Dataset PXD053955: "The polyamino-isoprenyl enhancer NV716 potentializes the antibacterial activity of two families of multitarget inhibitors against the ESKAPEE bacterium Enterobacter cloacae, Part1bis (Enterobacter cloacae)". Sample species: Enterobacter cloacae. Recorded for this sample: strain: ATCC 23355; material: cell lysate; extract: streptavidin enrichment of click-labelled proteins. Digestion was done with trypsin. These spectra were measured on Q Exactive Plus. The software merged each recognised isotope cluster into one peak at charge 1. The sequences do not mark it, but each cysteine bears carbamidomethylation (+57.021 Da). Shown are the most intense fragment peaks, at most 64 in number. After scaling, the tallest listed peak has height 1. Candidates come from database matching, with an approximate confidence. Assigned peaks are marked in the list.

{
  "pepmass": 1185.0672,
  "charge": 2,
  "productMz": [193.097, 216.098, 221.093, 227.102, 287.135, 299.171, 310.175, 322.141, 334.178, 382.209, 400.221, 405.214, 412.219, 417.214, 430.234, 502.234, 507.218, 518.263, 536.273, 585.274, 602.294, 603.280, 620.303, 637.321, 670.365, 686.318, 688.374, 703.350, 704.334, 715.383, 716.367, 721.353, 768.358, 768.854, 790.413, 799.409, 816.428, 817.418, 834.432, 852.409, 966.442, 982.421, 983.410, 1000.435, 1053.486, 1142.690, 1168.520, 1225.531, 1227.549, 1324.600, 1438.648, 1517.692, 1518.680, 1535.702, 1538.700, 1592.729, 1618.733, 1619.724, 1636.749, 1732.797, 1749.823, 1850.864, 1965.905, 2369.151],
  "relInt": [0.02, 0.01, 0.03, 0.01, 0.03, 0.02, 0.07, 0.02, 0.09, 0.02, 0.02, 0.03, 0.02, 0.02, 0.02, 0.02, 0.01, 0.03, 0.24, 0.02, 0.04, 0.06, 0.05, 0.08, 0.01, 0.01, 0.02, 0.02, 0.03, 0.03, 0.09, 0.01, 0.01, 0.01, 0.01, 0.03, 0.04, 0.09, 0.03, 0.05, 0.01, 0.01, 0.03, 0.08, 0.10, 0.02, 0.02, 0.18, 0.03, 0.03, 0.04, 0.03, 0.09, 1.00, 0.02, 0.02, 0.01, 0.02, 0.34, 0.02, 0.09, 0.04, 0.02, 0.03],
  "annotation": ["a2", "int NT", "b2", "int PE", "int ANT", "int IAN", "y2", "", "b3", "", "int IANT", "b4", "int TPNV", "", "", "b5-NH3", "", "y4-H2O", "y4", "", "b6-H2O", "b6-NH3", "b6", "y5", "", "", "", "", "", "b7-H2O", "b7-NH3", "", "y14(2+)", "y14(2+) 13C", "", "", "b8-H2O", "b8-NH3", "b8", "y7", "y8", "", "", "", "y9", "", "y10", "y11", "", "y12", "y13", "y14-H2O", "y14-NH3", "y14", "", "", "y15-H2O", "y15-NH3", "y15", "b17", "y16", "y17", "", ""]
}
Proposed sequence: GYIANTLTPNVGDSNSQTPEYK, probability 60%; alternatively GYLANTLTPNVGDSNSQTPEYK, probability 40%
Precursor neutral mass: 2368.120 Da